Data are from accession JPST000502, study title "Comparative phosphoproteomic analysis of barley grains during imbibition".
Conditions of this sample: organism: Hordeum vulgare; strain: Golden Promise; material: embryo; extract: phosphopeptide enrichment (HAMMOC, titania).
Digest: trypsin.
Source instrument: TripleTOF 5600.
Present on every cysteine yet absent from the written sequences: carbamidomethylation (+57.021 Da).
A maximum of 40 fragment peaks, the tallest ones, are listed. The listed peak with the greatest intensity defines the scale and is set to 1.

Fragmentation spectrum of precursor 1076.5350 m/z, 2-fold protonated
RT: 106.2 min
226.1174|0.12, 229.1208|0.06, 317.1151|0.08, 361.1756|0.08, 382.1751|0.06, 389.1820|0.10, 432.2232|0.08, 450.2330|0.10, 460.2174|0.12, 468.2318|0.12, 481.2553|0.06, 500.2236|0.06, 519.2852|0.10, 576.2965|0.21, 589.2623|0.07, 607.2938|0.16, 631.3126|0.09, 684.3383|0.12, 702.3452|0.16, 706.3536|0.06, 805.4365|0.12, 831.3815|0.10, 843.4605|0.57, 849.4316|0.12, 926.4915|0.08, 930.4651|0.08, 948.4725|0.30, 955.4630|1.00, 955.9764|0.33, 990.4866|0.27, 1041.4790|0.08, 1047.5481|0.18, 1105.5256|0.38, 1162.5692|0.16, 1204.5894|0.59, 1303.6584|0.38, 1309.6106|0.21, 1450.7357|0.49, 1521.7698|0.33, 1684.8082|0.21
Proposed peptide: ELPGAYAFVVDM[+15.9949]PGLGSGDIK - 99%
Modified residues: oxidation on M12
Theoretical neutral mass: 2151.0558 Da
Explained intensity: 80%
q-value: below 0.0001
Precursor neutral mass: 2151.055 Da
Order taken from the database: E1-L2, P3-A5, P13-L15, S17-K21
Explained peaks:
226.1174	int. PGA
382.1751	int. YAF
389.1820	int. PGAY
450.2330	b5-H2O
460.2174	int. PGAYA
519.2852	y5
576.2965	y6
631.3126	b6
684.3383	b7-H2O
702.3452	b7
843.4605	y9
926.4915	y10-CH4SO
930.4651	b9-H2O
948.4725	b9
955.4630	y19++
990.4866	y10
1047.5481	b10
1105.5256	y11
1162.5692	b11
1204.5894	y12
1303.6584	y13
1309.6106	b12
1450.7357	y14
1521.7698	y15
1684.8082	y16